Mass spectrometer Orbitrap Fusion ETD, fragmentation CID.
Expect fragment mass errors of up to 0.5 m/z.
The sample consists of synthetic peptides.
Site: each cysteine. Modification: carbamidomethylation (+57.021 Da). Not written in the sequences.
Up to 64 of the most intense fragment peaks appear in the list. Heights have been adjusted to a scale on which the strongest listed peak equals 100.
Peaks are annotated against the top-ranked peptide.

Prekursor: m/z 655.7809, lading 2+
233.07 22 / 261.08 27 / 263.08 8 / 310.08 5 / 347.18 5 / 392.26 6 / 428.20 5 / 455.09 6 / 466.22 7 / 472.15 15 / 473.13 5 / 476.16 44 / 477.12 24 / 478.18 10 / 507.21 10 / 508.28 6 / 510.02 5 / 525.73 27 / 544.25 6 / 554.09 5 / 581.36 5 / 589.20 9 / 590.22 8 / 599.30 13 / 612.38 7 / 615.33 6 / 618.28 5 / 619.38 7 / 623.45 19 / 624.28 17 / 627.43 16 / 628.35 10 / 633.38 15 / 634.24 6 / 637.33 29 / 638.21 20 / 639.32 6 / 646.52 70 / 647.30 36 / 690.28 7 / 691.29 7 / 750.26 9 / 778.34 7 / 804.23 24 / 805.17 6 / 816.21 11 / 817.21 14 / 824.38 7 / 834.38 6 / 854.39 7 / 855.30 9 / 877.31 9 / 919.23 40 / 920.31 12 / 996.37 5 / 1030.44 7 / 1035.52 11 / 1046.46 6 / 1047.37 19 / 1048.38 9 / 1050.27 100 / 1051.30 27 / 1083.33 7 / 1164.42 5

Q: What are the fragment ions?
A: y2 = 310.08, y4 = 633.38, y6 = 804.23, y7 = 919.23, y8 = 1050.27, y8^2 = 525.73, y9^2 = 599.30, b2 = 261.08, b3 = 392.26, b4 = 507.21, b9 = 1164.42, y3-18 = 455.09, y4-18 = 615.33, a2 = 233.07, p-18^2 = 646.52, y4 M+1 = 634.24, y6 M+1 = 805.17, y7 M+1 = 920.31, y8 M+1 = 1051.30

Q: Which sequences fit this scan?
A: LFMDGNCYYK [firm, 99%]

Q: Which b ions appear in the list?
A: b2, b3, b4 and b9.

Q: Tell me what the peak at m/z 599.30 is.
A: m/z 599.30 is labelled y9^2, which refers to the last 9 residues (FMDGNCYYK), charge 2+.

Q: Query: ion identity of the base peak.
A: The signal at m/z 1050.27 corresponds to y8, namely the last 8 residues (MDGNCYYK), charge 1+.

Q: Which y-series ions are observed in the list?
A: y2, y4, y6, y7, y8 and y9.